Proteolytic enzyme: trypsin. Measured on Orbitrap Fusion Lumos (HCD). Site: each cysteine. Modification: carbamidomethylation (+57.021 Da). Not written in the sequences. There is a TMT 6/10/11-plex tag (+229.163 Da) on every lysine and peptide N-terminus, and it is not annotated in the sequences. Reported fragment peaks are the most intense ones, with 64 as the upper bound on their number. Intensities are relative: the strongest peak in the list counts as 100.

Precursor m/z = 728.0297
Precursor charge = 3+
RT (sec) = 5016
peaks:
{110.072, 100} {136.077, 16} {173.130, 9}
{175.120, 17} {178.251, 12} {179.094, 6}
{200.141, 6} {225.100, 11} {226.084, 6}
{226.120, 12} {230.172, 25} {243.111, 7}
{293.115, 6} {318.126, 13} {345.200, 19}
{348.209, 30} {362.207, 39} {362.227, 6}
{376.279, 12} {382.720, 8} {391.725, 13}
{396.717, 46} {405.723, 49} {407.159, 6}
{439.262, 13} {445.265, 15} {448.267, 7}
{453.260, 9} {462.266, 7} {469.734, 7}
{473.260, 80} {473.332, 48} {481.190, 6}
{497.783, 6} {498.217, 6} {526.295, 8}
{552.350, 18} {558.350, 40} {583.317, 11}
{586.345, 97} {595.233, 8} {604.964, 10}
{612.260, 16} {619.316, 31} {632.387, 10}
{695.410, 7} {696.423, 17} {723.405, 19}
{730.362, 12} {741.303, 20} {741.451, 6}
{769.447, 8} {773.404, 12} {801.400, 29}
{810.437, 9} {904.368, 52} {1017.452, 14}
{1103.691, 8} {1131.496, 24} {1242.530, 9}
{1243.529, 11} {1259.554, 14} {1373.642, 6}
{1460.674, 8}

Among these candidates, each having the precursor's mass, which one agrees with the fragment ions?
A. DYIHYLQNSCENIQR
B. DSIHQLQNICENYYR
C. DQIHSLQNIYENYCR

DQIHSLQNIYENYCR, labeled C. b and y ions matched to peaks: 2 for A, 11 for B and 18 for C.

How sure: near certain
Ion assignments: y1 +R (175.120) | y3 +YC (498.217) | y4 +N (612.260) | y5 +E (741.303) | y6 +Y (904.368) | y7 +I (1017.452) | y8 +N (1131.496) | y9 +Q (1259.554) | b1 +D (345.200) | b2 +Q (473.260) | b3 +I (586.345) | b4 +H (723.405) | b4 2+ (362.207) | b5 +S (810.437) | b5 2+ (405.723) | b6 2+ +L (462.266) | b7 2+ +Q (526.295) | b8 2+ +N (583.317) | y2-NH3 (318.126) | y3-NH3 (481.190) | y4-NH3 (595.233) | y9-NH3 (1242.530) | b5-H2O 2+ (396.717) | b6-H2O 2+ (453.260) | a2 (445.265) | a3 (558.350) | a4 (695.410) | internal HS (225.100) | internal QN (243.111) | internal YE (293.115) | internal YEN (407.159) | imm H (110.072) | imm Y (136.077) | tag ion (230.172) | y9-NH3 iso1 (1243.529)